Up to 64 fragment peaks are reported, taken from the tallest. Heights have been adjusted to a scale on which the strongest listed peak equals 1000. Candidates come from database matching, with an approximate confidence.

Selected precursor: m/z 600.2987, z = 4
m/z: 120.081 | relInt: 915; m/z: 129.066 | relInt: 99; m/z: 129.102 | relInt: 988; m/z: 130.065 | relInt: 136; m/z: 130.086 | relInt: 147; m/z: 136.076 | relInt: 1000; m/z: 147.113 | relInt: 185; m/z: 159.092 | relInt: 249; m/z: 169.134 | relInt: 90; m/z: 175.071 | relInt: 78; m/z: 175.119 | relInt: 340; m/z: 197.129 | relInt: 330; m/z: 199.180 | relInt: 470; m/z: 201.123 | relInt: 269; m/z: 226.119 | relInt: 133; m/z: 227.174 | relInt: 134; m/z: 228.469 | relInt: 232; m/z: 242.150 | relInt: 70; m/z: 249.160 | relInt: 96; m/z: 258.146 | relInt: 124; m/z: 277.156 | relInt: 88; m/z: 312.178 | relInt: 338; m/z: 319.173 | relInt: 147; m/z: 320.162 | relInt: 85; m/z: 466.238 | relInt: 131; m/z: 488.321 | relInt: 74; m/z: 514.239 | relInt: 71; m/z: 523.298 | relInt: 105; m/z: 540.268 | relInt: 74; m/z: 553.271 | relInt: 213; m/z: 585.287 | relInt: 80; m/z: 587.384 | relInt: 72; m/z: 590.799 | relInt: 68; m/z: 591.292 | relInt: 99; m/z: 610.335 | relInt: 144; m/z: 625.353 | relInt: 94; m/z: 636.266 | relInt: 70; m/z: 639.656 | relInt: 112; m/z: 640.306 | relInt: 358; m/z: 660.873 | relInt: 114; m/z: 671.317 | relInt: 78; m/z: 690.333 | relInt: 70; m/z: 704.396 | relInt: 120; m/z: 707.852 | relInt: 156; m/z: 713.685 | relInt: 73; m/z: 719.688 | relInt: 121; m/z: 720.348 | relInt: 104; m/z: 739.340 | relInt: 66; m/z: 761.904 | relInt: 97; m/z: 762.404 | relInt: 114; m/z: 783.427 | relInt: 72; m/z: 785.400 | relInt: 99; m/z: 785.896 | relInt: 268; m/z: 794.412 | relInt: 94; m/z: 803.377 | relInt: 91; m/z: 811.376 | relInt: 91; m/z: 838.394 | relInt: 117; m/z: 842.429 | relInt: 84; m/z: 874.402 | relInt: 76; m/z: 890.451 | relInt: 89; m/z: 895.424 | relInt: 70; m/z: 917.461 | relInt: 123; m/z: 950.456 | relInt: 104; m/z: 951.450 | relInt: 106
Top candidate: (pyro)-QIQEHEQDSALREQLSGYKR, probability 99%
Precursor mass error: -0.7 ppm | Matched intensity: 27% | Cleavages seen: 10 of 19 | Protein's organism: Homo sapiens
Annotation: 136.076 imm. Y | 175.119 y1 | 197.129 a2 | 610.335 y5 | 258.146 int. LSG | 704.396 y12++ | 838.394 b14++ | 762.404 y13++ M+1 | 660.873 y11++ | 639.656 y16+++ | 523.298 y4 | 950.456 y16-NH3++ | 761.904 y13++ | 625.353 y10++ | 890.451 y15++

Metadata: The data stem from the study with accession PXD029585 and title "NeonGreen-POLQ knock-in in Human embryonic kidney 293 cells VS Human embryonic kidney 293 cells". Taxonomy: Homo sapiens. Experimental condition: strain: HEK-293T; material: nuclear extract; extract: mNeonGreen-Trap immunoprecipitation. The peptides come from proteins digested with trypsin. Spectra were recorded on Orbitrap Exploris 480 using HCD fragmentation.